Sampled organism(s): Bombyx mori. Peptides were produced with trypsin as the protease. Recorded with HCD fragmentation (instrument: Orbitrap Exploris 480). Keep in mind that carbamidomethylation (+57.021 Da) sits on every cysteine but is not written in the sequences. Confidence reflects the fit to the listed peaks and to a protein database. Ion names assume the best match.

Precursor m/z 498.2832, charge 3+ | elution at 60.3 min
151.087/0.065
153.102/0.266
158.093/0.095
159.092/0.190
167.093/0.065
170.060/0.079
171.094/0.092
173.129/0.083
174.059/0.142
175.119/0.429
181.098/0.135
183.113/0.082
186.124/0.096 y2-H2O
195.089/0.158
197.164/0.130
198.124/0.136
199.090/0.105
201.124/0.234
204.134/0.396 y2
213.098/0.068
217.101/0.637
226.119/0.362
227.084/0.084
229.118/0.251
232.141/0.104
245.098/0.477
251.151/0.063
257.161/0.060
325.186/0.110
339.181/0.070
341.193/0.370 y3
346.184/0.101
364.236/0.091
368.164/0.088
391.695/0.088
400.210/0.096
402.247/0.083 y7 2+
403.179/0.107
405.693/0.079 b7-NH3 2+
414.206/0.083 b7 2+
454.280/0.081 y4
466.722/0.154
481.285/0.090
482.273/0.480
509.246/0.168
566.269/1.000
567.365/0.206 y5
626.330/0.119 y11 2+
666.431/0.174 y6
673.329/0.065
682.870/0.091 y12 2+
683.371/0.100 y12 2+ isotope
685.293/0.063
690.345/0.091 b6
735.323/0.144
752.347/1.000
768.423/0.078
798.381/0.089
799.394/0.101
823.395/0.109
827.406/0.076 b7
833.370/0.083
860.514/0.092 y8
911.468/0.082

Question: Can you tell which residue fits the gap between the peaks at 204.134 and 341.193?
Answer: Gap 137.059: histidine (H), residue mass 137.059.

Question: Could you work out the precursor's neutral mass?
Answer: With 1.00728 as the proton mass, (m/z − 1.00728) × 3 = 1491.828 Da.

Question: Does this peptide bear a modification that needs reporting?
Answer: None to report.

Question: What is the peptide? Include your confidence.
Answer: KLDEFGHVLLHGK
Reliability: 0.99

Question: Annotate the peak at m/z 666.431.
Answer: The ion at m/z 666.431 is y6, corresponding to the last 6 residues (VLLHGK), charge 1+.